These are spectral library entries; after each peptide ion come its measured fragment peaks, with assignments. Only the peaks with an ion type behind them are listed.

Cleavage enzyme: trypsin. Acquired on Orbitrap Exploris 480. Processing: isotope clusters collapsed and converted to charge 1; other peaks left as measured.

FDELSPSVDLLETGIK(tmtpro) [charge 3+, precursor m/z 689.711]
120.080	19	Imm-F
157.097	4	int. SP-CO
159.076	3	int. TG
167.081	4	int. SP-H2O
185.092	13	int. SP
201.123	5	int. LS
215.138	4	int. EL-CO
225.122	3	int. EL-H2O
229.119	5	int. DL
235.107	7	a2
243.133	4	int. EL
245.077	9	int. DE
263.102	24	b2
266.149	2	int. PSV-H2O
284.161	2	int. PSV
302.133	2	int. SVD
358.160	4	int. DEL
392.144	23	b3
399.187	29	int. PSVD
451.319	100	y1
487.219	4	b4-H2O
512.271	6	int. PSVDL
564.402	26	y2
592.259	4	b5
621.424	32	y3
722.472	28	y4
833.506	9	y5-H2O
851.511	9	y5
Confidence in the match: high, 99%

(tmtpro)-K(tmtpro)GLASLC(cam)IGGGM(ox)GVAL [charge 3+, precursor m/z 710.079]
157.097	5	int. GV
203.139	9	y2
228.132	3	int. IGG
262.086	5	int. GGM(ox)
319.107	6	int. GGGM(ox)
454.314	3	b3(2+)
524.344	5	b5-H2O(2+)
580.884	6	b6-H2O(2+)
914.007	4	b13(2+)
978.656	12	b4
1065.689	21	b5
1178.775	45	b6
1310.809	30	a7
1338.804	100	b7
1423.893	7	a8
1451.887	20	b8
1508.909	30	b9
1565.930	23	b10
1622.952	66	b11
Confidence in the match: high, 99%